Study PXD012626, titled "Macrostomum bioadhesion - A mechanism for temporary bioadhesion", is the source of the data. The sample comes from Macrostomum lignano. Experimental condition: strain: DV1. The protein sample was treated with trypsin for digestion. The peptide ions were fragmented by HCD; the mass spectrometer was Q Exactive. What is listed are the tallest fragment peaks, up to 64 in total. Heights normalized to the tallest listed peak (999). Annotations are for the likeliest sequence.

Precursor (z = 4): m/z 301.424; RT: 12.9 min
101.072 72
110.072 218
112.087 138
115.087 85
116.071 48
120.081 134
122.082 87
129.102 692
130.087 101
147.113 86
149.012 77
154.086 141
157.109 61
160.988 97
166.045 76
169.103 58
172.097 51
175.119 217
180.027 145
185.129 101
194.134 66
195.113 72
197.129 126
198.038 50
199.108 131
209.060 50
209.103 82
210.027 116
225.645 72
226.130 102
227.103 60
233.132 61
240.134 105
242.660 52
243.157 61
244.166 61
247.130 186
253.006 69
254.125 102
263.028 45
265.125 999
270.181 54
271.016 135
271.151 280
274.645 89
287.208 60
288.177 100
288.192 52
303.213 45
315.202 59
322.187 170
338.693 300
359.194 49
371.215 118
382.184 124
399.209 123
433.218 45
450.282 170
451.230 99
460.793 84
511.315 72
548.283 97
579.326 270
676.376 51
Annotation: 129.102 is y1-H2O, 338.693 is y5^2, 271.151 is b2, 579.326 is y4, 450.282 is y3, 112.087 is imm R-NH3, 120.081 is imm F, 382.184 is b3-NH3, 399.209 is b3, 371.215 is a3, 226.130 is y5^3, 254.125 is b2-NH3, 130.087 is y1-NH3, 147.113 is y1, 225.645 is y3^2, 101.072 is imm Q, 243.157 is a2, 676.376 is y5, 433.218 is int EFR, 303.213 is y2
Assignment: RNQKPEFRK
Probability: 99%
Mods: none | Intensity explained: 39% | Precursor neutral mass: 1201.667 Da